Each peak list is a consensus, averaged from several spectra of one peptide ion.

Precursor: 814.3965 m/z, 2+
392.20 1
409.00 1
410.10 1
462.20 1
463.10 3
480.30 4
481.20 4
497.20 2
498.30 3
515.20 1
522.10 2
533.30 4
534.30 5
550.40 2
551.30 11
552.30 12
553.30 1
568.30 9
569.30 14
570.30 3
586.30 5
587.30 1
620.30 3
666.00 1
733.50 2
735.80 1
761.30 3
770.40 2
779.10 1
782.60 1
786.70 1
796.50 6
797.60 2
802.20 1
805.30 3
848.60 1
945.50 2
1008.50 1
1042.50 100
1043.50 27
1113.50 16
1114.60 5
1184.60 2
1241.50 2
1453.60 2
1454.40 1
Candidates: {"ASNNGAAPPDLSC[Carbamidomethyl]VVR": 0.99}
Chemical formula: C66H110N22O24S; Calculated monoisotopic mass: 1626.7784 Da; Share of listed intensity explained: 72%; Organism: Schizosaccharomyces pombe; Residues whose order the peaks leave open: A1-A6, P8-D10, C13-R16
Labelled peaks: b6-H2O (497.20) | b6-NH3 (498.30) | y4 (533.30) | b7-H2O (568.30) | b7-NH3 (569.30) | b7-NH3 iso1 (570.30) | b7 (586.30) | b7 iso1 (587.30) | y5 (620.30) | y6 (733.50) | p-H2O++ (805.30) | b11 (1008.50) | y9 (1042.50) | y9 iso1 (1043.50) | y10 (1113.50) | y10 iso1 (1114.60)

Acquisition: The biological material was derived from Schizosaccharomyces pombe. Fragmentation used: CID. The fragment scans are low resolution (about ±0.5 m/z).